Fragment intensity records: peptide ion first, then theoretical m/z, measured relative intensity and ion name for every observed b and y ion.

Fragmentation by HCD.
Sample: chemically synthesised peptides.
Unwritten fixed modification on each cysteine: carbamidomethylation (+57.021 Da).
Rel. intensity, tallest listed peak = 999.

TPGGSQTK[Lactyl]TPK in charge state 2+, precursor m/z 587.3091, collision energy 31
147.113	312	y(1)
199.108	102	b(2)
244.166	417	y(2)
313.151	113	b(4)
345.213	125	y(3)
400.183	16	b(5)
415.206	31	b(8)++
431.237	82	y(7)++
536.785	536	y(10)++
545.329	999	y(4)
629.289	9	b(7)
646.377	91	y(5)
774.436	35	y(6)
829.405	9	b(8)
861.468	41	y(7)
918.489	93	y(8)
975.511	173	y(9)
1072.563	51	y(10)

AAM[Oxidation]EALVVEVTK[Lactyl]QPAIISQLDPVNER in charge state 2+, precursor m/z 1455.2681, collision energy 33
175.119	73	y(1)
290.117	40	b(3)
419.159	107	b(4)
490.197	209	b(5)
603.281	279	b(6)
614.326	999	y(5)
702.349	306	b(7)
729.353	47	y(6)
801.417	124	b(8)
930.460	92	b(9)
1029.529	32	b(10)
1057.527	159	y(9)
1170.611	113	y(10)
1283.695	51	y(11)
1451.785	515	y(13)
1579.844	149	y(14)
1779.960	92	y(15)
1881.008	60	y(16)

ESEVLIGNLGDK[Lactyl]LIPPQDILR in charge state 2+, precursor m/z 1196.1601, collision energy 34
175.119	45	y(1)
217.082	16	b(2)
288.203	12	y(2)
346.124	44	b(3)
401.287	67	y(3)
445.193	32	b(4)
516.314	11	y(4)
558.277	41	b(5)
644.373	12	y(5)
671.361	23	b(6)
690.398	14	y(11)++
741.425	50	y(6)
838.478	999	y(7)
938.507	11	b(17)++
951.562	72	y(8)
955.509	22	b(9)
1064.646	43	y(9)
1264.762	65	y(10)
1327.674	36	b(12)
1379.789	24	y(11)
1436.811	98	y(12)
1549.895	20	y(13)
1663.938	15	y(14)
1720.959	114	y(15)

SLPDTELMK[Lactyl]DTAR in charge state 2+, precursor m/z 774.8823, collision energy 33
175.119	881	y(1)
201.123	417	b(2)
298.176	188	b(3)
347.204	342	y(3)
462.231	309	y(4)
662.347	592	y(5)
674.824	656	y(11)++
793.387	929	y(6)
906.471	890	y(7)
1035.514	450	y(8)
1136.562	999	y(9)
1251.589	659	y(10)
1348.641	548	y(11)

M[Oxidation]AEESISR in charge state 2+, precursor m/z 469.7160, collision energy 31
175.119	999	y(1)
219.080	72	b(2)
231.637	7	y(4)++
262.151	91	y(2)
348.122	45	b(3)
375.235	76	y(3)
462.267	64	y(4)
477.165	19	b(4)
591.310	69	y(5)
677.281	7	b(6)
720.352	110	y(6)
791.389	51	y(7)

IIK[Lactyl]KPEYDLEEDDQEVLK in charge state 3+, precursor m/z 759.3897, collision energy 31
147.113	743	y(1)
227.175	701	b(2)
260.197	984	y(2)
308.687	48	y(5)++
326.723	20	b(5)++
359.265	262	y(3)
366.200	194	y(6)++
427.292	656	b(3)
472.776	551	b(7)++
488.308	65	y(4)
530.290	266	b(8)++
555.386	9	b(4)
609.298	77	y(10)++
616.366	307	y(5)
651.353	10	b(10)++
731.393	999	y(6)
781.482	82	b(6)
846.420	675	y(7)
861.391	171	y(14)++
894.931	80	b(14)++
925.439	375	y(15)++
944.545	970	b(7)
959.452	15	b(15)++
975.463	855	y(8)
1025.497	214	y(16)++
1059.572	375	b(8)
1082.039	30	y(17)++
1104.505	697	y(9)
1172.656	139	b(9)
1217.590	200	y(10)
1301.699	32	b(10)
1332.617	74	y(11)
1495.680	86	y(12)
1545.768	50	b(12)
1721.775	234	y(14)

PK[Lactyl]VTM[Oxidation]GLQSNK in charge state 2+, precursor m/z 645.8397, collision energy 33
147.113	171	y(1)
261.156	154	y(2)
298.176	999	b(2)
348.188	258	y(3)
351.678	21	b(6)++
397.245	400	b(3)
408.220	21	b(7)++
476.246	121	y(4)
498.292	102	b(4)
589.330	50	y(5)
597.313	40	y(10)++
646.352	610	y(6)
702.349	143	b(6)
793.387	93	y(7)
815.433	125	b(7)
894.435	390	y(8)
943.492	82	b(8)
993.503	447	y(9)
1193.620	99	y(10)